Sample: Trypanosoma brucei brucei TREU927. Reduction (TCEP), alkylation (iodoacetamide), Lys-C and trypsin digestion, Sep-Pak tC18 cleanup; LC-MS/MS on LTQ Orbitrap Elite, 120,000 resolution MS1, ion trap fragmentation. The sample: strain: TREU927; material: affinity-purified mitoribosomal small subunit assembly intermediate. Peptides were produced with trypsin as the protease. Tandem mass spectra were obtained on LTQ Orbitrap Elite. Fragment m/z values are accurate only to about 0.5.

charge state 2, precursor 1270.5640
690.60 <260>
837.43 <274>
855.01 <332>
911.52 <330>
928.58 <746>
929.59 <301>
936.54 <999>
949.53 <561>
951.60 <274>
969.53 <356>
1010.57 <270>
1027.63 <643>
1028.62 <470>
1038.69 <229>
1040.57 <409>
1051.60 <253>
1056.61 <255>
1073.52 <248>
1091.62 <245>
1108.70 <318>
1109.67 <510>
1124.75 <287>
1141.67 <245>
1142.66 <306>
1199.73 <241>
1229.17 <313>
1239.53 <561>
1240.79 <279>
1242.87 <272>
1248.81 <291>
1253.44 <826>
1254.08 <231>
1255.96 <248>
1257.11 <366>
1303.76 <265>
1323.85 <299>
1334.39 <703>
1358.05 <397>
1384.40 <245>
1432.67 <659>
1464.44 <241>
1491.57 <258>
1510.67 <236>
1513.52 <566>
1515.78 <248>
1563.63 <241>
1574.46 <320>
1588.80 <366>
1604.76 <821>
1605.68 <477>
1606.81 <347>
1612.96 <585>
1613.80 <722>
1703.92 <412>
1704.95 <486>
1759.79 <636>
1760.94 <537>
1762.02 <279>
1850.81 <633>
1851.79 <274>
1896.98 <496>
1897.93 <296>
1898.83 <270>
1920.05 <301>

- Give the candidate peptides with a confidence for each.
  * NAEDTLHFVNC(+57.02)MGDVFSMEVPK, 99%

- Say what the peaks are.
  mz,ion
936.54,y8
1604.76,b14
928.58,b8
1613.80,y14 13C
1432.67,b12
1027.63,b9
1759.79,y15
1850.81,b16
1612.96,y14
1513.52,y13
1239.53,y11
1760.94,y15 13C
1896.98,y16
1704.95,b15 13C
1605.68,b14 13C
1028.62,b9 13C
1703.92,b15
969.53,b17^2
911.52,b8-NH3
1108.70,y10
929.59,b8 13C
1897.93,y16 13C
1124.75,b10-NH3
837.43,y7
1851.79,b16 13C
1010.57,b9-NH3
690.60,y6
1051.60,y9
1091.62,y10-NH3
1141.67,b10